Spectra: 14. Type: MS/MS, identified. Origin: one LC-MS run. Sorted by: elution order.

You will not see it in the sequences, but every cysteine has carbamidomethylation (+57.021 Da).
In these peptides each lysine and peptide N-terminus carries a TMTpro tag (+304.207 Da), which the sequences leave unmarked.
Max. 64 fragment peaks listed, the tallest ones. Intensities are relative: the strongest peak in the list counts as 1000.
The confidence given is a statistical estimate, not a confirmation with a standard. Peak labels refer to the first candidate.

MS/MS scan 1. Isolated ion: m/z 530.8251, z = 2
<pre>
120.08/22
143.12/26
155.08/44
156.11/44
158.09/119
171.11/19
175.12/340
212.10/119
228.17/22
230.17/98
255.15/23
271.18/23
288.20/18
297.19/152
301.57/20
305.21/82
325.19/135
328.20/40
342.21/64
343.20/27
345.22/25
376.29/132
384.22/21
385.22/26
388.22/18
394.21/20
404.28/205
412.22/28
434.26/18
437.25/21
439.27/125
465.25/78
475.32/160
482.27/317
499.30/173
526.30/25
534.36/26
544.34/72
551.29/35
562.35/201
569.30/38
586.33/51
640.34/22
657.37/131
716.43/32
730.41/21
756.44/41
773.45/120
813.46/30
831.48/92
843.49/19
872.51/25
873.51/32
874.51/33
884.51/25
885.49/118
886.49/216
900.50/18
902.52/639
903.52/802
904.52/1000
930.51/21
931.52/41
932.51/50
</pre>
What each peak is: 175.12 y1; 482.27 y5-NH3; 404.28 b1; 562.35 b3; 499.30 y5; 475.32 b2; 325.19 int. PGGL; 376.29 a1; 657.37 y7; 773.45 b6; 212.10 int. PGG; 158.09 y1-NH3; 305.21 intact tag; 544.34 b3-H2O; 586.33 y6; 328.20 y3-NH3; 569.30 y6-NH3; 716.43 b5; 534.36 a3; 385.22 y4-NH3; 345.22 y3; 271.18 y2-NH3; 640.34 y7-NH3; 288.20 y2
ID: VASPGGLR
Confidence in the match: 99%
Modified residues: only the fixed ones
Calculated mass: 1059.6361 Da
Matched intensity: 38%
Bond coverage: 6 of 7
Measured neutral mass: 1059.636 Da
Order taken from the database: P4-G5

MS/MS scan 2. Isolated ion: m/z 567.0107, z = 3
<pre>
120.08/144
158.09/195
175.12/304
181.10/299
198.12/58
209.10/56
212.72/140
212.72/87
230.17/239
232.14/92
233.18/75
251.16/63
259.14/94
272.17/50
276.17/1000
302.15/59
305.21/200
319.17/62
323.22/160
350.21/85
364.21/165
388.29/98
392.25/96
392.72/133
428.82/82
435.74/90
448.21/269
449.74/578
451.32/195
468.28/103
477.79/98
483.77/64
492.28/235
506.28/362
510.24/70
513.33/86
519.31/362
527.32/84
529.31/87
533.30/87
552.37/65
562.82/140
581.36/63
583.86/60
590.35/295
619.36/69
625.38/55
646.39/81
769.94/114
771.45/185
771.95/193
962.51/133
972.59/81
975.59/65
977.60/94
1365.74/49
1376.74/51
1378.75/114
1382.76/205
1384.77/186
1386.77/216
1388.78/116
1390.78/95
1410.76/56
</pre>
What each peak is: 175.12 y1; 305.21 intact tag; 158.09 y1-NH3; 962.51 y9; 477.79 b3 2+; 232.14 y2; 533.30 y5; 527.32 b4 2+; 646.39 y6; 319.17 y3; 583.86 b5 2+; 302.15 y3-NH3; 625.38 b6-H2O 2+
ID: KGCVITISGR
Confidence in the match: 90%
Modified residues: only the fixed ones
Calculated mass: 1698.0108 Da
Matched intensity: 16%
Bond coverage: 7 of 9
Measured neutral mass: 1698.010 Da
Order taken from the database: G2-C3, T6-I7

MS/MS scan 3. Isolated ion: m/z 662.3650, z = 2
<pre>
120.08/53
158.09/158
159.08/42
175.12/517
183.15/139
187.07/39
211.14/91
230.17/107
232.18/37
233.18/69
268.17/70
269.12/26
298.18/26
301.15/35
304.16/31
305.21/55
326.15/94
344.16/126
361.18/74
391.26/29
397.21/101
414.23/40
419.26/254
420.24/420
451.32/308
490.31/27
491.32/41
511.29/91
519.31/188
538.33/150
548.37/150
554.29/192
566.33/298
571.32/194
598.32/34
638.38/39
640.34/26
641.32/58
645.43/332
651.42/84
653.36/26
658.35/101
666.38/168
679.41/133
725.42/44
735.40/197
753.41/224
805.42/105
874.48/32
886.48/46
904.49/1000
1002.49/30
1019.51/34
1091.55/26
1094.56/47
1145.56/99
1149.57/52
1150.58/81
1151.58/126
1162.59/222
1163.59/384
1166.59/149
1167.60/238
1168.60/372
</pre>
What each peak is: 904.49 y8; 175.12 y1; 420.24 b1; 753.41 b4; 735.40 b4-H2O; 571.32 y5; 554.29 y5-NH3; 519.31 b2; 666.38 b3; 158.09 y1-NH3; 183.15 int. PI-CO; 344.16 y3-NH3; 805.42 y7; 397.21 int. PIGE; 658.35 y6; 211.14 int. PI; 361.18 y3; 268.17 int. PIG; 641.32 y6-NH3; 305.21 intact tag; 120.08 F immonium; 886.48 y8-H2O; 725.42 a4; 159.08 int. GE-CO; 491.32 a2; 187.07 int. GE; 638.38 a3; 304.16 y2; 298.18 int. SPI; 653.36 precursor-H2O 2+; 640.34 y6-H2O
ID: DVFSPIGER
Confidence in the match: 99%
Modified residues: only the fixed ones
Calculated mass: 1322.7155 Da
Matched intensity: 52%
Bond coverage: 7 of 8
Measured neutral mass: 1322.715 Da
Order taken from the database: P5-I6

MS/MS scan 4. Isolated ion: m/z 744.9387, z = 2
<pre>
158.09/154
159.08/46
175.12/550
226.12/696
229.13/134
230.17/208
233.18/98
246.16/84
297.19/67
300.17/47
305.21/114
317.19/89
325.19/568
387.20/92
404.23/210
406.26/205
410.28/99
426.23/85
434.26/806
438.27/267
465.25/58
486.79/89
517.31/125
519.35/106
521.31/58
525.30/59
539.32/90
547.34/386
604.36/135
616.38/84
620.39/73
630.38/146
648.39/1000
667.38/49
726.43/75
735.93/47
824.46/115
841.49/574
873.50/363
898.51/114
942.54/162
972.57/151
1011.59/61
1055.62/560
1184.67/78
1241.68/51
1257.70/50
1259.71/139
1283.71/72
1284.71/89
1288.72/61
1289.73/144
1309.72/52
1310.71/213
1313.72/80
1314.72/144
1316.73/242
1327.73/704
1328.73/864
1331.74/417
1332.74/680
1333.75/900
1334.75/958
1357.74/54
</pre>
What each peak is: 648.39 b3; 434.26 b1; 226.12 int. PQ; 841.49 y8; 325.19 int. PQV; 1055.62 y10; 175.12 y1; 547.34 b2; 873.50 b5; 438.27 int. PQVI; 404.23 y4; 406.26 a1; 942.54 y9; 158.09 y1-NH3; 972.57 b6; 630.38 b3-H2O; 229.13 y2-NH3; 517.31 y5; 824.46 y8-NH3; 305.21 intact tag; 519.35 a2; 387.20 y4-NH3; 317.19 y3; 426.23 int. TPQV; 246.16 y2; 616.38 y6; 726.43 y7-H2O; 620.39 a3; 525.30 int. PQVIS; 300.17 y3-NH3; 735.93 precursor-H2O 2+; 159.08 int. SA
ID: ELTPQVISAAR
Confidence in the match: 99%
Modified residues: only the fixed ones
Calculated mass: 1487.8632 Da
Matched intensity: 53%
Bond coverage: 9 of 10
Measured neutral mass: 1487.863 Da
Order taken from the database: P4-Q5

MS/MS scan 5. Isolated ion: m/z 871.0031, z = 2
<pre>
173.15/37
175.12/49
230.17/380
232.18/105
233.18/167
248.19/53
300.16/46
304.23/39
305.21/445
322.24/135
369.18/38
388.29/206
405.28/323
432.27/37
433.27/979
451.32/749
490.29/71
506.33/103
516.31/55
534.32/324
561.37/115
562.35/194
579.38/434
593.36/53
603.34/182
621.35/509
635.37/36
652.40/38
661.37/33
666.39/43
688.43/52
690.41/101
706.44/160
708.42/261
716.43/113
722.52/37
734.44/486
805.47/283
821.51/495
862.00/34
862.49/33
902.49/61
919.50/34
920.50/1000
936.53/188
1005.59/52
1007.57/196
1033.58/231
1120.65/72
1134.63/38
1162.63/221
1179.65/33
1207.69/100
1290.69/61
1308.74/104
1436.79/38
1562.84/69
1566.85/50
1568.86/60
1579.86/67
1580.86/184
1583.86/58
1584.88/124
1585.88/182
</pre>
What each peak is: 920.50 b6; 433.27 b1; 451.32 y1; 621.35 b3; 821.51 y4; 734.44 b4; 305.21 intact tag; 579.38 y2; 534.32 b2; 405.28 a1; 805.47 b5; 708.42 y3; 1033.58 b7; 1162.63 b8; 1007.57 y6; 562.35 y2-NH3; 936.53 y5; 603.34 b3-H2O; 706.44 a4; 561.37 y2-H2O; 716.43 b4-H2O; 1308.74 y9; 506.33 a2; 690.41 y3-H2O; 1207.69 y8; 1120.65 y7; 902.49 b6-H2O; 1290.69 b9; 516.31 b2-H2O; 593.36 a3; 1005.59 a7; 300.16 int. LAD; 1134.63 a8; 862.00 precursor-H2O 2+; 919.50 y5-NH3; 862.49 precursor-NH3 2+
ID: QTSLADLEQK
Confidence in the match: 99%
Modified residues: only the fixed ones
Calculated mass: 1739.9915 Da
Matched intensity: 79%
Bond coverage: 9 of 9
Measured neutral mass: 1739.992 Da
Order taken from the database: none

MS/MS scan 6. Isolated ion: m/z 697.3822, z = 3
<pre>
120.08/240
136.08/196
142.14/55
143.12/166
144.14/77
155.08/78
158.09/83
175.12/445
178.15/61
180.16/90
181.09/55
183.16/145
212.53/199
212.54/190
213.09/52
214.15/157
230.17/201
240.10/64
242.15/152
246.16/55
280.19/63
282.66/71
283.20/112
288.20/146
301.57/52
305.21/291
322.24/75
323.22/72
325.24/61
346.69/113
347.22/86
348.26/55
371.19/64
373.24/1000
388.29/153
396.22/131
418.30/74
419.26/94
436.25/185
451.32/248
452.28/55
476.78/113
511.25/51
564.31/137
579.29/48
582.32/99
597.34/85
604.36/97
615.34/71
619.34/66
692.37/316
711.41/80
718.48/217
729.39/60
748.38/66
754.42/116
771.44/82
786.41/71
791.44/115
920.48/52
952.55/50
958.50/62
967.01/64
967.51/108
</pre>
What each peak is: 175.12 y1; 692.37 b3; 305.21 intact tag; 436.25 b1; 564.31 b2; 754.42 y6-NH3; 791.44 b4; 158.09 y1-NH3; 771.44 y6; 920.48 b5
ID: MQQVEASLQPETLRR
Confidence in the match: 99%
Modified residues: only the fixed ones
Calculated mass: 2089.1275 Da
Matched intensity: 22%
Bond coverage: 7 of 14
Measured neutral mass: 2089.125 Da
Order taken from the database: A6-Q9, P10-R14

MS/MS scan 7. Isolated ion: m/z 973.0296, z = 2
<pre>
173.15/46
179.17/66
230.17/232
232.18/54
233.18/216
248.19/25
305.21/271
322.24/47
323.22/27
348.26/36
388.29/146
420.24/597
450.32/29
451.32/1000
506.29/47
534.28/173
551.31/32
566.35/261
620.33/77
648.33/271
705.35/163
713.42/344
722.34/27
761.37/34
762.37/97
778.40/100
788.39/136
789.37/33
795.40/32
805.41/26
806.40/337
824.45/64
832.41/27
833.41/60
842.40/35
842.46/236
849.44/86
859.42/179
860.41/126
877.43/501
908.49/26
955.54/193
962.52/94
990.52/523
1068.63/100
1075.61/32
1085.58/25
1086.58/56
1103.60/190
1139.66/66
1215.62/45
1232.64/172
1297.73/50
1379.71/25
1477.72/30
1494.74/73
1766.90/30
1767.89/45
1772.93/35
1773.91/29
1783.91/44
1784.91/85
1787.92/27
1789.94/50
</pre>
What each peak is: 451.32 y1; 420.24 b1; 990.52 b7; 877.43 b6; 713.42 y3; 806.40 b5; 305.21 intact tag; 648.33 b3; 566.35 y2; 842.46 y4; 955.54 y5; 1103.60 b8; 859.42 b6-H2O; 534.28 b2; 1232.64 b9; 705.35 b4; 788.39 b5-H2O; 860.41 b6-NH3; 778.40 a5; 1068.63 y6; 962.52 a7; 849.44 a6; 620.33 a3; 1494.74 b11; 1139.66 y7; 824.45 y4-H2O; 1086.58 b8-NH3; 1297.73 y9; 506.29 a2; 1215.62 b9-NH3; 789.37 b5-NH3; 1075.61 a8; 1477.72 b11-NH3; 1379.71 b10; 1085.58 b8-H2O
ID: DNNGTALLEFDK
Confidence in the match: 99%
Modified residues: only the fixed ones
Calculated mass: 1944.0450 Da
Matched intensity: 80%
Bond coverage: 11 of 11
Measured neutral mass: 1944.045 Da
Order taken from the database: none

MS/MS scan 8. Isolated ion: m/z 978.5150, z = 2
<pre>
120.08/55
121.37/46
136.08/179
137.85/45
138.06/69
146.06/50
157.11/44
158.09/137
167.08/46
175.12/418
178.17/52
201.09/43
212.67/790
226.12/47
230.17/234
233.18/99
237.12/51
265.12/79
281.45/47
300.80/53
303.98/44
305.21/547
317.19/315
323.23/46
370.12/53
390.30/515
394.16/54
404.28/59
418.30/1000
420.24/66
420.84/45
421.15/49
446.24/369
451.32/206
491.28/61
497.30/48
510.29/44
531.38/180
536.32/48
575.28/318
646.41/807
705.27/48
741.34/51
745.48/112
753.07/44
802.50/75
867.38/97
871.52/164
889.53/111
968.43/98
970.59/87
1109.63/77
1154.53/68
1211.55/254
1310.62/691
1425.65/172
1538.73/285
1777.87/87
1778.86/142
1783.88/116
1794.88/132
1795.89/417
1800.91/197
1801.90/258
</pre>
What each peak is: 418.30 b1; 646.41 b3; 1310.62 y12; 305.21 intact tag; 390.30 a1; 175.12 y1; 446.24 y4; 575.28 y5; 317.19 y3; 1538.73 y14; 1211.55 y11; 531.38 b2; 136.08 Y immonium; 1425.65 y13; 871.52 b6-H2O; 158.09 y1-NH3; 745.48 b4; 889.53 b6; 968.43 y8; 867.38 y7; 970.59 b7-H2O; 265.12 int. TY; 802.50 b5; 1154.53 y10; 394.16 int. TYE; 237.12 int. TY-CO; 157.11 y1-H2O; 201.09 int. EA
ID: LLDVGSVTYEEEAAR
Confidence in the match: 99%
Modified residues: only the fixed ones
Calculated mass: 1955.0172 Da
Matched intensity: 65%
Bond coverage: 12 of 14
Measured neutral mass: 1955.015 Da
Order taken from the database: Y9-E10

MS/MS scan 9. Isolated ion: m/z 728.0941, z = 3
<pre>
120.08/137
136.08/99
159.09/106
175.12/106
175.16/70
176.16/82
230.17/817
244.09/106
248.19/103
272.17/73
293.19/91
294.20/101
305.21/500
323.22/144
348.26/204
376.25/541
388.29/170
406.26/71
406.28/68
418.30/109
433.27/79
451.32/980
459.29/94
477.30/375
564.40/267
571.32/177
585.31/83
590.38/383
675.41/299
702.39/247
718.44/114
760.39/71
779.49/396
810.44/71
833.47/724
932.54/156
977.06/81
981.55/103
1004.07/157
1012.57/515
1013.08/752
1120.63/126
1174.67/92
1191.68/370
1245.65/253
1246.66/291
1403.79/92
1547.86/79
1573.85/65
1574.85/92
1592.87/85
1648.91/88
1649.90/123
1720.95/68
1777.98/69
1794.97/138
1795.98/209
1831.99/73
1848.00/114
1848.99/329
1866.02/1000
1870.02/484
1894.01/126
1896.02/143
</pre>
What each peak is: 451.32 y1; 833.47 b5; 376.25 b1; 305.21 intact tag; 779.49 y4; 590.38 b3; 477.30 b2; 675.41 y9 2+; 564.40 y2; 702.39 b10 2+; 348.26 a1; 932.54 b6; 1120.63 y7-NH3; 718.44 b4; 981.55 y6; 459.29 b2-H2O; 1403.79 b10
ID: ATIQDVLRSDSQLK
Confidence in the match: 99%
Modified residues: only the fixed ones
Calculated mass: 2181.2614 Da
Matched intensity: 39%
Bond coverage: 10 of 13
Measured neutral mass: 2181.260 Da
Order taken from the database: L7-R8, S9-D10, S11-Q12

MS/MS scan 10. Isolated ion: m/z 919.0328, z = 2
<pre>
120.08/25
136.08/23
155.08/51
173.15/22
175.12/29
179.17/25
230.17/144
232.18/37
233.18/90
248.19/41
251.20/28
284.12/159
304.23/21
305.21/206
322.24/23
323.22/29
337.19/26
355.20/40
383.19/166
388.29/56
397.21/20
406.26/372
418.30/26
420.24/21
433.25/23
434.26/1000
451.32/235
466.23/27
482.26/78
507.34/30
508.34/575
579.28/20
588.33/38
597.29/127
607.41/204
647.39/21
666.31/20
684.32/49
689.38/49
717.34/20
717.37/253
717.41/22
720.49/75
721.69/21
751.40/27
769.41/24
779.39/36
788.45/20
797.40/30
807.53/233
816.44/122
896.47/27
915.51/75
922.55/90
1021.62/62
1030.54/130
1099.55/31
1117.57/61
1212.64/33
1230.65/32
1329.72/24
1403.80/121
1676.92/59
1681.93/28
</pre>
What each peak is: 434.26 b1; 508.34 y2; 406.26 a1; 717.37 b4; 451.32 y1; 807.53 y5; 305.21 intact tag; 607.41 y3; 383.19 int. PGEV; 284.12 int. PGE; 1030.54 b7; 597.29 int. PGEVVD; 816.44 b5; 1403.80 y11; 922.55 y6; 482.26 int. PGEVV; 720.49 y4; 915.51 b6; 1021.62 y7; 1117.57 b8; 155.08 int. PG; 689.38 a4; 588.33 b3; 1212.64 b9-H2O; 1230.65 b9; 1099.55 b8-H2O; 1329.72 b10; 788.45 a5
ID: EPGEVVDSLVGK
Confidence in the match: 99%
Modified residues: only the fixed ones
Calculated mass: 1836.0490 Da
Matched intensity: 79%
Bond coverage: 10 of 11
Measured neutral mass: 1836.051 Da
Order taken from the database: P2-G3

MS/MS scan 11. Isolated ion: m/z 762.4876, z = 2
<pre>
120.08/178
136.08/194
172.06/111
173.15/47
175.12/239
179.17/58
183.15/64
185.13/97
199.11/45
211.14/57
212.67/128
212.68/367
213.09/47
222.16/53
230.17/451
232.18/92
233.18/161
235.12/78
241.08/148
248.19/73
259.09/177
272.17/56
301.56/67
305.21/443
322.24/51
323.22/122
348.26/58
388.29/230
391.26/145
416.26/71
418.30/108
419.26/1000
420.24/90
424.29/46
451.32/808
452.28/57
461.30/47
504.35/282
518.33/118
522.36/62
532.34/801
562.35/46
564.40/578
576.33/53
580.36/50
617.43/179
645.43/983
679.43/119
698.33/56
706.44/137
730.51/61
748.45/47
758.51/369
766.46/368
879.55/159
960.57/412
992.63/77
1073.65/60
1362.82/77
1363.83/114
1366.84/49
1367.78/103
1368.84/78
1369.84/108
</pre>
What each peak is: 419.26 b1; 645.43 b3; 451.32 y1; 532.34 b2; 564.40 y2; 305.21 intact tag; 960.57 b6; 758.51 b4; 766.46 y4; 504.35 a2; 617.43 a3; 879.55 y5; 391.26 a1; 679.43 y3; 992.63 y6; 730.51 a4; 1073.65 b7; 748.45 y4-H2O
ID: NLLISDLK
Confidence in the match: 99%
Modified residues: only the fixed ones
Calculated mass: 1522.9580 Da
Matched intensity: 58%
Bond coverage: 7 of 7
Measured neutral mass: 1522.961 Da
Order taken from the database: none

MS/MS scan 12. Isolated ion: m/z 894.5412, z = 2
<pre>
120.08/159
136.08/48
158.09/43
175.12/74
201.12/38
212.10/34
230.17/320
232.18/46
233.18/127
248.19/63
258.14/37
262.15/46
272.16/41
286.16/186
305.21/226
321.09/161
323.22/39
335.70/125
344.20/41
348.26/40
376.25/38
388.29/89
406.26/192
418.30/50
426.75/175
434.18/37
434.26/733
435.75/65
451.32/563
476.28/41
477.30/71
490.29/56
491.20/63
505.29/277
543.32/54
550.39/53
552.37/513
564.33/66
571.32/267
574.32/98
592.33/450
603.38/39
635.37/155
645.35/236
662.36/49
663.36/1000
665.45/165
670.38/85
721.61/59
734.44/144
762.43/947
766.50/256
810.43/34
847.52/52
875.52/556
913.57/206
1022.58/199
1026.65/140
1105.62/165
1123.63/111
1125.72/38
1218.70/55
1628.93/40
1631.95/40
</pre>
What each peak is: 663.36 b4; 762.43 b5; 434.26 b1; 451.32 y1; 875.52 b6; 552.37 y2; 592.33 b3; 505.29 b2; 766.50 y4; 645.35 b4-H2O; 305.21 intact tag; 913.57 y5; 1022.58 b7; 406.26 a1; 665.45 y3; 1105.62 b8-H2O; 120.08 F immonium; 635.37 a4; 734.44 a5; 1026.65 y6; 1123.63 b8; 574.32 b3-H2O; 477.30 a2; 564.33 a3; 1218.70 b9-H2O; 847.52 a6; 1125.72 y7; 258.14 int. SAV
ID: EASAVLFTITK
Confidence in the match: 99%
Modified residues: only the fixed ones
Calculated mass: 1787.0690 Da
Matched intensity: 74%
Bond coverage: 10 of 10
Measured neutral mass: 1787.068 Da
Order taken from the database: none

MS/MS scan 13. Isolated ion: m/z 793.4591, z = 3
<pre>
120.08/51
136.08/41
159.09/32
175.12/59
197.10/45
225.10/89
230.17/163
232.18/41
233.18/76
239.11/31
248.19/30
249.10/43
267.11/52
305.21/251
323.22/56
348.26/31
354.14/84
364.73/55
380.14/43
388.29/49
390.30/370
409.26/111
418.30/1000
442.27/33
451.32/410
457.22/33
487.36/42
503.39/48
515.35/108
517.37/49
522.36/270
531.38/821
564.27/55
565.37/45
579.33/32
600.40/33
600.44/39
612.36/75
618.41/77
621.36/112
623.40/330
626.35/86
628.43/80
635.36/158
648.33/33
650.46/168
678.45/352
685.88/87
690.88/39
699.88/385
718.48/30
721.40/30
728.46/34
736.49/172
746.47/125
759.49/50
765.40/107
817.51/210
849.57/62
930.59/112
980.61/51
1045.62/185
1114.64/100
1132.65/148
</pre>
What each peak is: 418.30 b1; 531.38 b2; 451.32 y1; 699.88 b10 2+; 390.30 a1; 623.40 y3; 522.36 y2; 305.21 intact tag; 817.51 b5; 1045.62 b7; 736.49 y4; 635.36 b9 2+; 1132.65 b8; 746.47 b4; 930.59 b6; 765.40 b11 2+; 1114.64 b8-H2O; 225.10 int. SH; 626.35 b9-H2O 2+; 354.14 int. SHE; 618.41 b3; 849.57 y5; 267.11 int. HE; 980.61 y6; 503.39 a2; 197.10 int. SH-CO; 249.10 int. HE-H2O; 690.88 b10-H2O 2+; 728.46 b4-H2O; 600.40 b3-H2O; 239.11 int. HE-CO; 718.48 y4-H2O
ID: LLSQALDSHEMLLTAK
Confidence in the match: 99%
Modified residues: only the fixed ones
Calculated mass: 2377.3536 Da
Matched intensity: 73%
Bond coverage: 15 of 15
Measured neutral mass: 2377.355 Da
Order taken from the database: none

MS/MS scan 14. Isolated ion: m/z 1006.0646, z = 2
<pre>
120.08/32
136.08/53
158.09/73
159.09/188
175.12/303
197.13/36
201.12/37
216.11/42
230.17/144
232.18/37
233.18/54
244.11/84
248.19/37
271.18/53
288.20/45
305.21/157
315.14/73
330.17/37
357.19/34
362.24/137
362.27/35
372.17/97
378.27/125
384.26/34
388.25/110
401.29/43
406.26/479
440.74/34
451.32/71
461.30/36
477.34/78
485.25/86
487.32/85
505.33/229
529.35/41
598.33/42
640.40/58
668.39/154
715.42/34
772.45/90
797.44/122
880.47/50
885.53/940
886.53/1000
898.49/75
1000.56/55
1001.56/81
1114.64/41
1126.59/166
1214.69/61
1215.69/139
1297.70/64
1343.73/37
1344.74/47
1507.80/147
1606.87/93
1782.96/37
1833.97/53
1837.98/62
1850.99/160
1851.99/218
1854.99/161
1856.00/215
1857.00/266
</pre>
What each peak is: 886.53 y7 isotope; 885.53 y7; 406.26 b1; 175.12 y1; 505.33 b2; 159.09 W immonium; 1126.59 b7; 305.21 intact tag; 668.39 b3; 378.27 a1; 797.44 b4; 372.17 int. GWQ; 772.45 y6; 485.25 int. IGWQ; 487.32 b2-H2O; 244.11 int. GW; 477.34 a2; 898.49 b5; 158.09 y1-NH3; 315.14 int. WQ; 1214.69 y10; 640.40 a3; 1000.56 y8; 271.18 y2-NH3; 136.08 Y immonium; 880.47 b5-H2O; 1344.74 y11 isotope; 288.20 y2; 401.29 y3; 216.11 int. GW-CO; 529.35 y4; 330.17 int. TLD; 1343.73 y11; 384.26 y3-NH3; 715.42 y5; 357.19 int. IGW
ID: TVYETLDIGWQLLR
Confidence in the match: 99%
Modified residues: only the fixed ones
Calculated mass: 2010.1111 Da
Matched intensity: 67%
Bond coverage: 13 of 13
Measured neutral mass: 2010.115 Da
Order taken from the database: none

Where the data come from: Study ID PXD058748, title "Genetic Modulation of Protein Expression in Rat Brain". The sample is from Rattus norvegicus. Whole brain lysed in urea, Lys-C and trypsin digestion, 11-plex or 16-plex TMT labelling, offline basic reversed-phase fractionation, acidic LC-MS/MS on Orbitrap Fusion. Sample details: material: whole brain. Digestion: trypsin. Measured on Orbitrap Fusion (HCD).